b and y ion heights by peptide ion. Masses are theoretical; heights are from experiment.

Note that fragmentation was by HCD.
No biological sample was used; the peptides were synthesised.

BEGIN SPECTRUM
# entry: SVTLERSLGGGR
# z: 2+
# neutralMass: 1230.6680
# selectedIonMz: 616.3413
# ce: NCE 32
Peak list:
175.119; 46 y1
187.108; 67 b2
232.140; 6 y2
288.155; 43 b3
289.162; 16 y3
346.183; 33 y4
351.704; 100 y7++
401.239; 6 b4
416.225; 9 y8++
459.267; 23 y5
472.767; 15 y9++
523.291; 19 y10++
529.285; 5 b11++
546.299; 60 y6
572.825; 4 y11++
686.383; 28 b6
702.401; 9 y7
773.415; 14 b7
886.499; 17 b8
943.521; 11 b9
944.527; 8 y9
1000.542; 11 b10
1045.575; 5 y10
1057.564; 23 b11
END SPECTRUM

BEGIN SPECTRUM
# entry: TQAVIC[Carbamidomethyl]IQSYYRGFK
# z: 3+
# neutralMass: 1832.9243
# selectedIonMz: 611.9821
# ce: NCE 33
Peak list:
147.113; 20 y1
230.114; 100 b2
294.181; 3 y2
301.151; 40 b3
351.203; 4 y3
400.219; 8 b4
507.304; 10 y4
524.764; 5 y8++
581.306; 14 y9++
661.322; 57 y10++
670.367; 21 y5
717.864; 68 y11++
767.398; 18 y12++
802.916; 47 y13++
833.430; 25 y6
920.462; 91 y7
1048.521; 94 y8
1161.605; 38 y9
1321.636; 36 y10
1434.720; 11 y11
END SPECTRUM

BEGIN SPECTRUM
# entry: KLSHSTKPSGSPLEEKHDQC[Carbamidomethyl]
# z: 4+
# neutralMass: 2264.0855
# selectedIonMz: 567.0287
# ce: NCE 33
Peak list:
179.048; 100 y1
242.186; 8 b2
307.107; 15 y2
329.218; 5 b3
344.148; 5 y5++
391.730; 29 b7++
403.219; 21 b12+++
408.669; 8 y6++
422.134; 5 y3
466.277; 21 b4
473.190; 5 y7++
483.772; 3 b9++
495.221; 31 y13+++
537.919; 5 y14+++
553.309; 11 b5
555.799; 60 b11++
559.193; 26 y4
578.259; 32 y9++
604.325; 8 b12++
621.775; 6 y10++
646.299; 15 y17+++
650.285; 16 y11++
653.669; 23 b18+++
654.357; 32 b6
660.867; 15 b13++
675.309; 26 y18+++
687.288; 15 y5
693.801; 27 y12++
696.355; 13 b19+++
713.004; 19 y19+++
725.388; 10 b14++
742.328; 89 y13++
782.452; 29 b7
816.331; 19 y6
900.415; 15 y16++
945.373; 35 y7
1058.457; 8 y8
1155.510; 16 y9
END SPECTRUM

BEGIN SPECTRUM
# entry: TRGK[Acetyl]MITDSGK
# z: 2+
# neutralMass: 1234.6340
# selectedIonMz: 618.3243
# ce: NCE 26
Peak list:
147.113; 33 y1
204.134; 24 y2
258.156; 3 b2
291.166; 89 y3
406.193; 12 y4
473.245; 2 b8++
485.283; 4 b4
507.241; 16 y5
516.761; 2 b9++
616.324; 9 b5
620.325; 7 y6
729.408; 22 b6
751.365; 4 y7
830.455; 12 b7
945.482; 100 b8
978.492; 10 y9
1032.514; 20 b9
1089.536; 26 b10
END SPECTRUM

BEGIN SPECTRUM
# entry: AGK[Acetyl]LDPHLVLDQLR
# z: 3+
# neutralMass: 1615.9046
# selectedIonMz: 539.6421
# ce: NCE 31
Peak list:
129.066; 4 b2
175.119; 3 y1
299.171; 41 b3
381.201; 4 b7++
412.255; 3 b4
416.262; 10 y3
437.743; 2 b8++
497.296; 37 y8++
527.282; 9 b5
531.289; 7 y4
545.822; 100 y9++
603.336; 5 y10++
644.373; 21 y5
659.878; 18 y11++
743.441; 36 y6
744.930; 10 y12++
761.394; 2 b7
773.441; 15 y13++
856.525; 45 y7
993.584; 4 y8
1090.637; 6 y9
1205.664; 2 y10
END SPECTRUM

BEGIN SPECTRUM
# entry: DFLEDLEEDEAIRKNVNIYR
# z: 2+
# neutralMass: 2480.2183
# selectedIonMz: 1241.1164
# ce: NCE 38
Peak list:
175.119; 48 y1
263.103; 46 b2
338.182; 11 y2
376.187; 18 b3
451.266; 5 y3
505.229; 8 b4
565.309; 8 y4
620.256; 10 b5
623.873; 30 y10++
664.378; 9 y5
688.394; 100 y11++
733.340; 2 b6
745.907; 22 y12++
778.421; 17 y6
810.429; 19 y13++
862.383; 3 b7
874.950; 5 y14++
906.516; 23 y7
931.492; 63 y15++
989.005; 10 y16++
1053.527; 3 y17++
1110.069; 5 y18++
1183.603; 28 y19++
END SPECTRUM

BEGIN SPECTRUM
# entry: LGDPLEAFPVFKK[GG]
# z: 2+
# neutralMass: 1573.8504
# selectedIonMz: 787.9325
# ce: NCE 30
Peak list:
171.113; 3 b2
261.156; 16 y1
286.140; 14 b3
383.193; 9 b4
389.251; 24 y2
496.277; 9 b5
536.319; 27 y3
625.319; 17 b6
635.388; 4 y4
645.366; 32 y10++
696.356; 18 b7
702.880; 3 y11++
731.390; 2 y12++
732.440; 100 y5
843.425; 15 b8
879.509; 40 y6
950.546; 36 y7
1039.546; 2 b10
1079.588; 25 y8
1192.672; 8 y9
1289.725; 7 y10
1461.774; 1 y12
END SPECTRUM

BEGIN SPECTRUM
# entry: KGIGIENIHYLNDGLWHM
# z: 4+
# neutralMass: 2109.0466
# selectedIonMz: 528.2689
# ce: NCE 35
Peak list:
150.058; 37 y1
186.124; 5 b2
287.117; 83 y2
293.644; 8 y4++
299.208; 8 b3
356.229; 30 b4
413.245; 2 b8++
469.313; 31 b5
473.197; 100 y3
481.775; 56 b9++
489.925; 4 b13+++
563.306; 49 b10++
586.281; 19 y4
598.356; 7 b6
619.848; 29 b11++
643.302; 19 y5
676.870; 39 b12++
712.399; 9 b7
734.383; 16 b13++
758.329; 5 y6
762.894; 34 b14++
825.483; 14 b8
962.542; 8 b9
END SPECTRUM

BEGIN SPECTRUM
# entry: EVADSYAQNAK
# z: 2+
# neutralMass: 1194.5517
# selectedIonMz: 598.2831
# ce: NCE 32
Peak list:
147.113; 7 y1
218.150; 7 y2
229.118; 38 b2
300.155; 2 b3
332.193; 28 y3
347.680; 2 y6++
415.182; 1 b4
460.251; 21 y4
502.214; 1 b5
531.289; 68 y5
694.352; 43 y6
781.384; 60 y7
896.411; 50 y8
967.448; 100 y9
1066.516; 2 y10
END SPECTRUM